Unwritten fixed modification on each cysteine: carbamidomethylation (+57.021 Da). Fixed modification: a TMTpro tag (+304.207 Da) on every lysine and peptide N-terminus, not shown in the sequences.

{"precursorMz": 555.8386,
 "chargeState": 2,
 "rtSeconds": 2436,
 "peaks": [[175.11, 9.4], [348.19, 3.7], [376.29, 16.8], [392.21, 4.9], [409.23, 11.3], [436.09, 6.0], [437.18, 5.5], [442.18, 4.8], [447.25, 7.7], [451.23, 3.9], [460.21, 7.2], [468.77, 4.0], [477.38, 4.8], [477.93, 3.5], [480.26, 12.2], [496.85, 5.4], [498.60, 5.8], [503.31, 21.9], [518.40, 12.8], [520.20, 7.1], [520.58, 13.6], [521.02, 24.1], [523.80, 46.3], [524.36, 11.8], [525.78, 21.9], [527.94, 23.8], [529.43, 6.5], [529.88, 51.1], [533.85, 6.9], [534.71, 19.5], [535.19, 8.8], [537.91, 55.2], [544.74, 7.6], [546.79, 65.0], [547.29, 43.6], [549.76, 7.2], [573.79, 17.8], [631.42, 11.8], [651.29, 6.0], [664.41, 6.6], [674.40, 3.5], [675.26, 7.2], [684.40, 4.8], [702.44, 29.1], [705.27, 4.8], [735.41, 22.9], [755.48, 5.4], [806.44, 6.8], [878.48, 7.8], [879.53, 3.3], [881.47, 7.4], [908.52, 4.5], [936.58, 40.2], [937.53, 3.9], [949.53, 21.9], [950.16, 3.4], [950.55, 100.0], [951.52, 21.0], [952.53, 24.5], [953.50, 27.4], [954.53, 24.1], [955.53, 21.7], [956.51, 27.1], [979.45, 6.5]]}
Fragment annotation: {"y1": 175.11, "y3": 409.23, "y4": 480.26, "y6": 664.41, "y7": 735.41, "b1": 376.29, "b2": 447.25, "b3": 518.40, "b4": 631.42, "b5": 702.44, "b7": 936.58, "y3-NH3": 392.21, "b5-H2O": 684.40, "a1": 348.19, "p-H2O²⁺": 546.79, "b7 13C": 937.53}
Top hit: AAALAPHR
Assignment confidence: 99%
Modified residues: only the fixed ones | Formula: C43[13C]7H84N14[15N]2O12 | Precursor mass error: -0.3 ppm | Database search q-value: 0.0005 | Source protein: Oxidoreductase, N-terminal:Oxidoreductase, C-terminal (KY5_0713, A0A291Q1X2) | Location: 40-47 | Species: Streptomyces formicae | Precursor neutral mass: 1109.663 Da | Residues whose order the peaks leave open: P6-H7

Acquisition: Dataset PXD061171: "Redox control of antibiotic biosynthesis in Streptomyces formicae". The sample under study is from Streptomyces formicae. Peptides were generated by digestion with trypsin. Acquired on Orbitrap Eclipse with CID. Low-resolution MS/MS; allow 0.5 m/z on fragment masses.